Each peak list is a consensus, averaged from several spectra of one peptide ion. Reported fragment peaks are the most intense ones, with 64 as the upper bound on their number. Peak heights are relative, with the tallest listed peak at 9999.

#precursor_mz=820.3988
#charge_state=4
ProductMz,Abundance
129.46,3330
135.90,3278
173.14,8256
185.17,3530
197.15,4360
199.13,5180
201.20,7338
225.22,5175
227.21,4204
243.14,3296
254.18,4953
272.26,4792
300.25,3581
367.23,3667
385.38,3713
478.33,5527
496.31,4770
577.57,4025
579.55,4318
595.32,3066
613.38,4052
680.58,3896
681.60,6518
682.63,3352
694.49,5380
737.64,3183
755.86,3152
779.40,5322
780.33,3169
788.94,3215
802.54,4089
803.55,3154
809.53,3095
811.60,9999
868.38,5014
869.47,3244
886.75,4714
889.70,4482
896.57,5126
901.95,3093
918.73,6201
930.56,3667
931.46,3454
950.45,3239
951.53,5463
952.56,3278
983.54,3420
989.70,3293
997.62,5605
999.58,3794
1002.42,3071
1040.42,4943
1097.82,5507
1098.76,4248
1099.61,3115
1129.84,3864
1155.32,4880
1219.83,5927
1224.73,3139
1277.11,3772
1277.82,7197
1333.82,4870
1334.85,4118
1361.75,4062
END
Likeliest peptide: ELGLTVLDEDDNETLLM[+15.9949]HNITSDDIYRK
Match probability: 99%
Runners-up: nothing close
Modifications: oxidation on M17
Formula: C139H224N36O53S
Theoretical neutral mass: 3277.5660 Da
Share of listed intensity explained: 33%
Residues the ladder does not order: E1-L2, L4-V6, N12-E13, L15-M17, N19-I20, I25-K28
Peaks accounted for: y4 (579.55), y5 (694.49), y6 (809.53), y7 (896.57), y8 (997.62), y10 (1224.73), y11 (1361.75), y14++ (868.38), y15++ (918.73), y17++ (1040.42), y18++ (1097.82), y19++ (1155.32), y20++ (1219.83), y21++ (1277.11), y22++ (1333.82), y22+++ (889.70), b2 (243.14), b3 (300.25), b6 (613.38), a3 (272.26)

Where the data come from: Sample from Zea mays. How were the ions fragmented? By HCD. Fragment m/z values are accurate only to about 0.5.